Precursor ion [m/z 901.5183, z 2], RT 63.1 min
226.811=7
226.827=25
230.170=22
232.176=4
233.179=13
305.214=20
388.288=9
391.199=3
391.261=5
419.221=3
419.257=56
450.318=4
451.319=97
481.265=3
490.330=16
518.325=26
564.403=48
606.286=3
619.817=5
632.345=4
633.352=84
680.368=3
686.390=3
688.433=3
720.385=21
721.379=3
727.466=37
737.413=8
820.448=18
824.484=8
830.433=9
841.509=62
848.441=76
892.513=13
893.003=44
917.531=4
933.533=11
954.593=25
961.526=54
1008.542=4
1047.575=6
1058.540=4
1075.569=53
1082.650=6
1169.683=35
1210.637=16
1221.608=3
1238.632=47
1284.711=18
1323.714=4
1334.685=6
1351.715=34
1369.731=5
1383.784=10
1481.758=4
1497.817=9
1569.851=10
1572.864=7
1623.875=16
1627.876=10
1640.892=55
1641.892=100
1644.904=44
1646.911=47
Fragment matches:
451.319,y1 +K(+304.21)
564.403,y2 +L
727.466,y3 +Y
841.509,y4 +N
954.593,y5 +I
1082.650,y6 +Q
1169.683,y7 +S
1284.711,y8 +D
1383.784,y9 +V
419.257,b1 +(+304.21)-N
518.325,b2 +V
633.352,b3 +D
720.385,b4 +S
848.441,b5 +Q
961.526,b6 +I
1075.569,b7 +N
1238.632,b8 +Y
1351.715,b9 +L
824.484,y4-NH3
830.433,b5-H2O
1058.540,b7-NH3
1221.608,b8-NH3
1334.685,b9-NH3
391.261,a1
490.330,a2
820.448,a5
933.533,a6
1047.575,a7
1210.637,a8
1323.714,a9
892.513,prec-H2O²⁺
893.003,prec-NH3²⁺
391.199,INY internal
305.214,whole tag
Match: (+304.21)-NVDSQINYLK(+304.21)
Probability correct: 99%
Modifications: a TMTpro tag on the N-terminus and a TMTpro tag on K10 | Theoretical neutral mass: 1801.0231 Da | Mass error: -0.6 ppm | Intensity explained: 69% | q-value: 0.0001 | Residues whose order the peaks leave open: none

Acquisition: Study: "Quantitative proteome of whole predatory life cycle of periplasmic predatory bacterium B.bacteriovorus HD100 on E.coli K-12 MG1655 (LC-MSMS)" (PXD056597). The sample originates from Bdellovibrio bacteriovorus HD100. Sample conditions: strain: HD100 and K-12 MG1655; material: cell pellet; genotype: wild type; medium: Ca/HEPES buffer. The sample was digested using trypsin. The mass spectrometer was Orbitrap Fusion Lumos.